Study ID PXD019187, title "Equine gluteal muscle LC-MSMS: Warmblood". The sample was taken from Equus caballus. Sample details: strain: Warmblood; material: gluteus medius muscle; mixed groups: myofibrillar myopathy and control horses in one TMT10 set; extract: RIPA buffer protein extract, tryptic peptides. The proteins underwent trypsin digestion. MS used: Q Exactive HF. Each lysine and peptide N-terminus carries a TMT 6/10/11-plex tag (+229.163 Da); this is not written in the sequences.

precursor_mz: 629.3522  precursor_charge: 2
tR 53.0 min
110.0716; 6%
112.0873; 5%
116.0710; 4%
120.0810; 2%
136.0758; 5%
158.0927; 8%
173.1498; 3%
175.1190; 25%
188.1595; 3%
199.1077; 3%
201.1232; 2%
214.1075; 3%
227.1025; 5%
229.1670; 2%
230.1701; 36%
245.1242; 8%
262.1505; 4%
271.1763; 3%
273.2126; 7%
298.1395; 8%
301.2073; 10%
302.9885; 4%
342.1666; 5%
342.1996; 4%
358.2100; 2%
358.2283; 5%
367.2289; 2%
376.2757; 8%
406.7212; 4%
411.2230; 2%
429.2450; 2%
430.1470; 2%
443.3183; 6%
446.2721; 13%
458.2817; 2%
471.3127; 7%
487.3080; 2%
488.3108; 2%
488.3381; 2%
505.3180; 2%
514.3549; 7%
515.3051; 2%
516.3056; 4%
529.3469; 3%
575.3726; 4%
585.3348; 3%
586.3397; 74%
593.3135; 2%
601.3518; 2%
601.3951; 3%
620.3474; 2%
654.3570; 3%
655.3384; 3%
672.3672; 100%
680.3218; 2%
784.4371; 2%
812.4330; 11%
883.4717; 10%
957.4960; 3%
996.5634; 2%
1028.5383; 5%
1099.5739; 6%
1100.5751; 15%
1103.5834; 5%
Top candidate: AGLDPEALSR
Confidence: 0.99
Elemental formula: C51[13C]4H93N14[15N]O18 | Precursor error: -2.3 ppm | Backbone bonds with an ion: 8 of 9 | Protein: Regucalcin (RGN, A0A9L0TQU8) | Position in protein: 292-301 | Taxon: Equus caballus
What each peak is: 112.0873 -> Imm-R-NH3; 158.0927 -> y1-NH3+; 175.1190 -> y1+; 199.1077 -> int. PE-CO; 201.1232 -> int. LS; 227.1025 -> int. PE; 230.1701 -> tag ion; 245.1242 -> y2-NH3+; 262.1505 -> y2+; 273.2126 -> a1+; 298.1395 -> int. PEA; 301.2073 -> b1+; 358.2100 -> y3-NH3+; 358.2283 -> b2+; 411.2230 -> int. PEAL; 429.2450 -> y4-NH3+; 443.3183 -> a3+; 446.2721 -> y4+; 471.3127 -> b3+; 586.3397 -> b4+; 620.3474 -> parent-H2O++; 654.3570 -> y6-H2O+; 655.3384 -> y6-NH3+; 672.3672 -> y6+; 784.4371 -> a6+; 812.4330 -> b6+; 883.4717 -> b7+; 957.4960 -> y9+; 996.5634 -> b8+